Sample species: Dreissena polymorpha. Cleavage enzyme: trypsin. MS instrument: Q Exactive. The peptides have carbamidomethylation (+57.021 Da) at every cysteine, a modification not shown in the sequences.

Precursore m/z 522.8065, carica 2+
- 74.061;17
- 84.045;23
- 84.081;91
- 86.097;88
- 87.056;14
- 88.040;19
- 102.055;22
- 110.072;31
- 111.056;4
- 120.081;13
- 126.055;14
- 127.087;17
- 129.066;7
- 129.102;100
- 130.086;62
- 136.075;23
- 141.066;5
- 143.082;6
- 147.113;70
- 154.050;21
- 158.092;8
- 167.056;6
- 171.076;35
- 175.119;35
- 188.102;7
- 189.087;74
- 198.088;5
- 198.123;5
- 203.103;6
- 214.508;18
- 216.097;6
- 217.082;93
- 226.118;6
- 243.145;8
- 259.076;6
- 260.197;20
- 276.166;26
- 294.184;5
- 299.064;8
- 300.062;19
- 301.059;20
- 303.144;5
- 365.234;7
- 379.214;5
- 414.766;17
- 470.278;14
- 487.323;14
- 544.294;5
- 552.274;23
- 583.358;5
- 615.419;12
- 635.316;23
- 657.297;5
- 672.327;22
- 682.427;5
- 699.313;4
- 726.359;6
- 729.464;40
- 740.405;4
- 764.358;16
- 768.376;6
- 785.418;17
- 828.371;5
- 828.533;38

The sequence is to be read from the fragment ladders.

For the precursor at m/z 522.8065 in charge state 2+, the neutral mass is 1043.598 Da.

For the y series, read from the C-terminus and start from water plus a proton (19.018):
y1 147.113: +128.095 = K
y2 260.197: +113.084 = L/I
y4 487.323: +227.126 = a gap, perhaps A + R, or L/I + N, or Q + V
y5 615.419: +128.096 = K
y6 729.464: +114.045 = N
y7 828.533: +99.069 = V
Between the last y ion and the whole peptide (MH+): 216.07 = a gap, perhaps D + T, or E + S

b series read N-terminus first; origin at a proton (1.007):
b2 217.082: +216.075 = a gap, perhaps D + T, or E + S
b 672.327: +455.245 = unidentified residues
b 785.418: +113.091 = L/I
Delta (MH+ - H2O - last b): 241.18 = a gap, perhaps K + L/I

Joining the ladders at b 672.327 and y 487.323: 114.04 = N

The steps fix <216.075>VNKNLLK, where a mass stands for residues that they leave open. L = Leu or Ile.

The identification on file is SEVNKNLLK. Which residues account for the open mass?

216.075: SE, 216.075 by calculation
The peptide's calculated mass is 1043.598 Da.

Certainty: firm
Fragment annotation: E-H2O immonium = 84.045, K-NH3 immonium = 84.081, L/I immonium = 86.097, N immonium = 87.056, E immonium = 102.055, y1-H2O = 129.102, y1-NH3 = 130.086, y1 = 147.113, a2 = 189.087, b2 = 217.082, internal-NK = 243.145, y2 = 260.197, y6 2+ = 365.234, y7 2+ = 414.766, y4 = 487.323, y5 = 615.419, b6 = 672.327, y6 = 729.464, b7 = 785.418, y7 = 828.533